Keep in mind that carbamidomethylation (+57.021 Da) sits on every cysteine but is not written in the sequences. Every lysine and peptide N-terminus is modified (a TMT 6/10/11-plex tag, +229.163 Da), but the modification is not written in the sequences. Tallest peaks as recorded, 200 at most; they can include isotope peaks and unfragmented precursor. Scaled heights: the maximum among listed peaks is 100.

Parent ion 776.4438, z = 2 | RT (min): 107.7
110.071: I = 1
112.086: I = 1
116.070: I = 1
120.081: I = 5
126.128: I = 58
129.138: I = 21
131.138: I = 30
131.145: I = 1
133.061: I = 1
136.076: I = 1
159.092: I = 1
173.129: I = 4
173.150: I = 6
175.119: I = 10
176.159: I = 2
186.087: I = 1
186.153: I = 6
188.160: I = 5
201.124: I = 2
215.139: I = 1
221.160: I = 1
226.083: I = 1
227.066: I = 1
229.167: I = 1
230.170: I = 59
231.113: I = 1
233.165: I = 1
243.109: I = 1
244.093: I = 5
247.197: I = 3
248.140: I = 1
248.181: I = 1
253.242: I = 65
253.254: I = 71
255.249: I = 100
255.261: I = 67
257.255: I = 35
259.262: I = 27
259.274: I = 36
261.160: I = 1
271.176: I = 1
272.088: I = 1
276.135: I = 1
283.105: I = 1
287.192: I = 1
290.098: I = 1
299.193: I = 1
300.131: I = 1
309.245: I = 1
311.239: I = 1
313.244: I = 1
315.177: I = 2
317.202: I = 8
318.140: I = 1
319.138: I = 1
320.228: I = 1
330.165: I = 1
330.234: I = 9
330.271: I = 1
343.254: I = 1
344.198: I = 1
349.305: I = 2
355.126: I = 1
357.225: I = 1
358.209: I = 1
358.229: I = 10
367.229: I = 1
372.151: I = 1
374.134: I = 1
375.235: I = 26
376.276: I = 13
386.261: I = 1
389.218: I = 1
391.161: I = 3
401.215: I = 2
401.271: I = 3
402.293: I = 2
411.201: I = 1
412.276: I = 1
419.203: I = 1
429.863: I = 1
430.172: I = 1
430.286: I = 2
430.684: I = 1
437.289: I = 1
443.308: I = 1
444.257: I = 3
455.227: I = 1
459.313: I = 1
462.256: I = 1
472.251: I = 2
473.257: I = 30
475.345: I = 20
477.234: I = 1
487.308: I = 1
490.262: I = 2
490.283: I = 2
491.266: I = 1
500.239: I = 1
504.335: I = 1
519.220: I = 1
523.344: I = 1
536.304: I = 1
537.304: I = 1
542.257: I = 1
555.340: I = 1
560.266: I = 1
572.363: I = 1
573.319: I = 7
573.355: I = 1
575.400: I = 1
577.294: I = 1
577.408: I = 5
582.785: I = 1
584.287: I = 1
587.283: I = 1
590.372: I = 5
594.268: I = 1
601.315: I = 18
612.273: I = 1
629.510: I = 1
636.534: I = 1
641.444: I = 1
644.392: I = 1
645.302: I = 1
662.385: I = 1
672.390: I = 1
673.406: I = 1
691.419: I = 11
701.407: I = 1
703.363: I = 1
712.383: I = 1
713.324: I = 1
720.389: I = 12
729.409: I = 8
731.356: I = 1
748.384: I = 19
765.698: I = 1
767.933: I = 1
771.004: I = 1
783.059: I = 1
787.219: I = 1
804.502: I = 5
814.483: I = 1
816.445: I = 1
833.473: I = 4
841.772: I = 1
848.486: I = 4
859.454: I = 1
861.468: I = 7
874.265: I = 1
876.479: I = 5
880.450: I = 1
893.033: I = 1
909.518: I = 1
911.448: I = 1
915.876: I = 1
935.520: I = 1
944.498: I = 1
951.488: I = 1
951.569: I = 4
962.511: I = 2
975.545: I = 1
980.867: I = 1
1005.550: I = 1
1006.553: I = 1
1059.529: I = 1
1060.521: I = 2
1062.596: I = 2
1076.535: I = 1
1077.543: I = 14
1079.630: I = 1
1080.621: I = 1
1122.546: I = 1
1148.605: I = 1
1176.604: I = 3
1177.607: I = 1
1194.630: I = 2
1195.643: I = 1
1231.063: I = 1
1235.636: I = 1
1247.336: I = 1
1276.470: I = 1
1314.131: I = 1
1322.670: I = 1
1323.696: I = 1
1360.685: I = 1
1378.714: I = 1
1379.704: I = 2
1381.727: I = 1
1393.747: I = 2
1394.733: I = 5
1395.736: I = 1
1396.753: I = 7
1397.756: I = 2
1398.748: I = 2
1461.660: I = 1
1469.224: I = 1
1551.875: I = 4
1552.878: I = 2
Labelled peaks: 376.276 is y1 +K; 475.345 is y2 +V; 590.372 is y3 +D; 691.419 is y4 +T; 804.502 is y5 +I; 951.569 is y6 +F; 1079.630 is y7 +Q; 358.229 is b1 +Q; 473.257 is b2 +D; 601.315 is b3 +Q; 748.384 is b4 +F; 861.468 is b5 +I; 962.511 is b6 +T; 1077.543 is b7 +D; 1176.604 is b8 +V; 572.363 is y3-H2O; 673.406 is y4-H2O; 1062.596 is y7-NH3; 584.287 is b3-NH3; 731.356 is b4-NH3; 944.498 is b6-H2O; 1059.529 is b7-H2O; 1060.521 is b7-NH3; 330.234 is a1; 573.319 is a3; 720.389 is a4; 833.473 is a5; 767.933 is parent-NH3(2+); 1551.875 is parent; 330.165 is ITD internal; 389.218 is QFI internal; 391.161 is DQF internal; 477.234 is FITD internal; 120.081 is imm F; 230.170 is intact tag; 126.128 is reporter; 129.138 is reporter; 131.138 is reporter; 131.145 is reporter; 1177.607 is b8 isotope; 1552.878 is parent isotope
Candidate peptides: {"QDQFITDVK": 0.99}
PTMs: only the fixed ones
Calculated mass: 1550.8710 Da
Species: Mytilus galloprovincialis
Order not shown by the fragments: none

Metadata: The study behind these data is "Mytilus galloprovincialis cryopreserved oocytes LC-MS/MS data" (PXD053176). organism=Mytilus galloprovincialis. Conditions of this sample: material: oocytes; multiplexed conditions: seawater control, DMSO 1.5 M, ethylene glycol 1.5 M, each cryoprotectant with flash freezing or monitored slow freezing; fraction: 4. The proteins were cleaved with trypsin. Spectra from LTQ Orbitrap Elite.